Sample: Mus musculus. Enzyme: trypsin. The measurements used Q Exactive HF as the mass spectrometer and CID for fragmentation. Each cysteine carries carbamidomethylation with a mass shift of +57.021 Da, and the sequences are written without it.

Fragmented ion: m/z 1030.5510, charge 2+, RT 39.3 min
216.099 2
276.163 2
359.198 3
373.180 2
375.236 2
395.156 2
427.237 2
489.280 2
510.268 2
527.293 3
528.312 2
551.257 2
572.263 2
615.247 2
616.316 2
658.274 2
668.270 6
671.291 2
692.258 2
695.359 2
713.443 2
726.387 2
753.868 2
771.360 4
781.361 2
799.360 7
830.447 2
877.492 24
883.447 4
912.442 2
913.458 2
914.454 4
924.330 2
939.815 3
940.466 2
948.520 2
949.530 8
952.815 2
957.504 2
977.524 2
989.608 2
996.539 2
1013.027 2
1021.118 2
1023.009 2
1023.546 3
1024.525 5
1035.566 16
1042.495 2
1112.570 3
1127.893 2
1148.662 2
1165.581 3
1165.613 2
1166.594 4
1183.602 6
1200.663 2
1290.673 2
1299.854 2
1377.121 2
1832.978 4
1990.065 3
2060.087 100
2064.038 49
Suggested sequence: APEDSWLLLSAPGPVPASPR
Match confidence: fairly high
Close rivals: n/a
Elemental formula: C94H146N24O28; Share of listed intensity explained: 55%; Cleavages seen: 7 of 19; Protein match: Nuclear factor of activated T-cells, cytoplasmic 4 (Nfatc4, Q8K120); Observed mass: 2059.087 Da; Residues the ladder does not order: A1-L7, P12-V15, P16-A17, S18-R20
Ion assignments:
216.099 2 none
276.163 2 none
359.198 3 y3
373.180 2 none
375.236 2 none
395.156 2 b4-H2O
427.237 2 none
489.280 2 none
510.268 2 y5-NH3
527.293 3 y5
528.312 2 none
551.257 2 none
572.263 2 none
615.247 2 none
616.316 2 none
658.274 2 none
668.270 6 b6-H2O
671.291 2 none
692.258 2 none
695.359 2 none
713.443 2 none
726.387 2 none
753.868 2 none
771.360 4 none
781.361 2 b7-H2O
799.360 7 b7
830.447 2 none
877.492 24 y9
883.447 4 none
912.442 2 b8
913.458 2 none
914.454 4 none
924.330 2 none
939.815 3 none
940.466 2 none
948.520 2 y10
949.530 8 none
952.815 2 none
957.504 2 none
977.524 2 none
989.608 2 none
996.539 2 none
1013.027 2 none
1021.118 2 none
1023.009 2 none
1023.546 3 none
1024.525 5 none
1035.566 16 y11
1042.495 2 none
1112.570 3 b10
1127.893 2 none
1148.662 2 y12
1165.581 3 b11-H2O
1165.613 2 none
1166.594 4 b11-H2O isotope
1183.602 6 b11
1200.663 2 none
1290.673 2 none
1299.854 2 none
1377.121 2 none
1832.978 4 none
1990.065 3 none
2060.087 100 precursor
2064.038 49 none